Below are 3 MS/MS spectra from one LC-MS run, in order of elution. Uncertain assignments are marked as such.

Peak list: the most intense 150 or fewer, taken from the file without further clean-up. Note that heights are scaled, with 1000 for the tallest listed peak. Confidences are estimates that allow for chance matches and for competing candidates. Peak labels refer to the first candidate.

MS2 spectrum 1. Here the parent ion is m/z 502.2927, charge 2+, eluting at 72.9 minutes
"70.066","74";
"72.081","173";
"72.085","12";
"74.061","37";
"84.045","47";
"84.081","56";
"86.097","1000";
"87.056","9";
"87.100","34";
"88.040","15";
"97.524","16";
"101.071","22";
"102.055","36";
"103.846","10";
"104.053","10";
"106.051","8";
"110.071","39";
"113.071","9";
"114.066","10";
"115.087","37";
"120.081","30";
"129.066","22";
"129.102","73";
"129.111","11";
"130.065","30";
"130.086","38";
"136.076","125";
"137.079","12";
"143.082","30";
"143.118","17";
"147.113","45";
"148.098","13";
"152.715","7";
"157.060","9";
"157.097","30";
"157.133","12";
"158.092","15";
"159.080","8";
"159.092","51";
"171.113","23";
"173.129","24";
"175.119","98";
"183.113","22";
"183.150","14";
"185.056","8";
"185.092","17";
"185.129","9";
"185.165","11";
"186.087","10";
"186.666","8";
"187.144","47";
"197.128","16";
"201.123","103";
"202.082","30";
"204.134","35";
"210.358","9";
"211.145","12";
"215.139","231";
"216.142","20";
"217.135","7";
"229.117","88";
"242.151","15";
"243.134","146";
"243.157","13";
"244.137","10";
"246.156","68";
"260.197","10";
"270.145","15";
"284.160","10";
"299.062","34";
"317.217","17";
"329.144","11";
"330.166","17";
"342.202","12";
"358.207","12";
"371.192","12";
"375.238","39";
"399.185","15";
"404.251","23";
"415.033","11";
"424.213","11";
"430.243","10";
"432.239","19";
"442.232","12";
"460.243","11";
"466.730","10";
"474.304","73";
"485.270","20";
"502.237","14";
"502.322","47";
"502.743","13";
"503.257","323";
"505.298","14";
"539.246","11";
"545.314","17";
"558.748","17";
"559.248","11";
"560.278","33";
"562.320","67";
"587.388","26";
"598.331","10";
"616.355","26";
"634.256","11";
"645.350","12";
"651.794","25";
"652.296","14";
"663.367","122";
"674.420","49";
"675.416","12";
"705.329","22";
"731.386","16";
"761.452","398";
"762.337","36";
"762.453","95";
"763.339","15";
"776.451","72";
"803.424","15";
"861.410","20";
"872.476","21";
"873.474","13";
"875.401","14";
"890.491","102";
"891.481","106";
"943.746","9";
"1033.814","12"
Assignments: none made
Candidates, best first: none found

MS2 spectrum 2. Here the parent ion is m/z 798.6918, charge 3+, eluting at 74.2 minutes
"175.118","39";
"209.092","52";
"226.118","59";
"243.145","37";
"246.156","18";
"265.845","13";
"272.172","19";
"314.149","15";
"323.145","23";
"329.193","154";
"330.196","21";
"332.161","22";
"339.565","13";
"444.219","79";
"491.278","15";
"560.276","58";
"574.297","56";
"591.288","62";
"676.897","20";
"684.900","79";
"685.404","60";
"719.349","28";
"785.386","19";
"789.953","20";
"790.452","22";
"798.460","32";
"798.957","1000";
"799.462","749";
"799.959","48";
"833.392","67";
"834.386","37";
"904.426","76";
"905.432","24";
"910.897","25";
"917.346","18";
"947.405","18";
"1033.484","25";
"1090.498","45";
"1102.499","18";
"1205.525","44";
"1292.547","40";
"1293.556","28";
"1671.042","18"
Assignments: none made
Candidates, best first: no confident match

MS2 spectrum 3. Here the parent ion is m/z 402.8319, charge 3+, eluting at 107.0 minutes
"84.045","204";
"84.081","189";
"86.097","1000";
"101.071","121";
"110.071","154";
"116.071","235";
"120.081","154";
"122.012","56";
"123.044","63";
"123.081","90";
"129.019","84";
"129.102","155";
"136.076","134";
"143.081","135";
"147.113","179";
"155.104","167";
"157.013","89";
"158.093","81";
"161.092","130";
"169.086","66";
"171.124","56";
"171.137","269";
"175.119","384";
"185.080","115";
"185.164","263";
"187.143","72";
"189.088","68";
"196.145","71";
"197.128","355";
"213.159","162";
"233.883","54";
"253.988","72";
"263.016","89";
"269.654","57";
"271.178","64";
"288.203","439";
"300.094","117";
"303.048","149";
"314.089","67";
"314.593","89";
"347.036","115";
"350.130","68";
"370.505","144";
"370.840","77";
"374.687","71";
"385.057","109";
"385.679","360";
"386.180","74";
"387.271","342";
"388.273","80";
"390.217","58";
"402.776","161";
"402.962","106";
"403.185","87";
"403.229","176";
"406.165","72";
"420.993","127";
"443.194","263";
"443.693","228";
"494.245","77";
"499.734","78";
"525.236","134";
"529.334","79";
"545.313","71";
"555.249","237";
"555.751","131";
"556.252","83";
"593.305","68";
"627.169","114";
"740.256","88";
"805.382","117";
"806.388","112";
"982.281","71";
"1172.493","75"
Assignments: none made
Candidates, best first: unknown

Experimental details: Sample organism: Arabidopsis thaliana. The study asks which proteins are near the Arabidopsis FRIENDLY (FMT) protein during translation, using TurboID proximity labelling. Seedlings expressing Turbo-FMT or the Turbo-YFP control were labelled with biotin, with or without prior cycloheximide to block translation. Biotinylated proteins were purified and identified by LC-MS/MS. Sample conditions: material: seedlings; time: 8 days growth, 6 h biotin labelling; medium: liquid medium; extract: streptavidin-purified biotinylated proteins, on-bead trypsin digest. Proteins were proteolysed with trypsin. Tandem mass spectra were obtained on Q Exactive Plus.